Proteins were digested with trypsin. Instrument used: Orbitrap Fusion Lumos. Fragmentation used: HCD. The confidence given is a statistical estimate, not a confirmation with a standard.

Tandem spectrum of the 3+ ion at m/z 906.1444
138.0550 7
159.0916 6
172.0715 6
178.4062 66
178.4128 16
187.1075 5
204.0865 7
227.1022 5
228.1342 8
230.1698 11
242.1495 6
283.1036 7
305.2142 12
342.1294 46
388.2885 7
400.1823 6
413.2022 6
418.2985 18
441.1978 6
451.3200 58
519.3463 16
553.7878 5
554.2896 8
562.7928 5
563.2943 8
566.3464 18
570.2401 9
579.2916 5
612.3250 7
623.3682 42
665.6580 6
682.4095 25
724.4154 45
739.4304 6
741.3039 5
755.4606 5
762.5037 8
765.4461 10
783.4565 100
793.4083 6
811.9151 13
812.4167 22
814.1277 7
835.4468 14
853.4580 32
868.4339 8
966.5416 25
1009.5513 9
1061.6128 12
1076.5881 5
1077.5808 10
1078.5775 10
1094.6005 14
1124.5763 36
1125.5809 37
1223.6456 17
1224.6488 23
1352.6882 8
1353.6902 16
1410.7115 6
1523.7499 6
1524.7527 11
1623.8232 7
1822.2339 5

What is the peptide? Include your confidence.
1. (tmtpro)-LTYTPEDVEGNVQLETGDK(tmtpro) (99%)

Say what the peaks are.
int. GN: 172.0715
int. PE: 227.1022
int. VQ: 228.1342
int. QL: 242.1495
whole tag: 305.2142
int. PED: 342.1294
int. VEGN: 400.1823
b1: 418.2985
int. PEDV: 441.1978
y1: 451.3200
b2: 519.3463
y2: 566.3464
int. PEDVE: 570.2401
y3: 623.3682
b3: 682.4095
y4: 724.4154
a4: 755.4606
b4-H2O: 765.4461
b4: 783.4565
y5-H2O: 835.4468
y5: 853.4580
y6: 966.5416
b6: 1009.5513
y7-H2O: 1076.5881
y7-NH3: 1077.5808
y7-NH3 iso1: 1078.5775
y7: 1094.6005
b7: 1124.5763
b7 iso1: 1125.5809
b8: 1223.6456
b8 iso1: 1224.6488
b9: 1352.6882
b11: 1523.7499

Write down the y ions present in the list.
y1, y2, y3, y4, y5, y6 and y7.

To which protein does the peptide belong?
Cold shock domain-containing protein E1 (CSDE1, O75534), residues 139 to 157.

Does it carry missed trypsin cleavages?
No, none.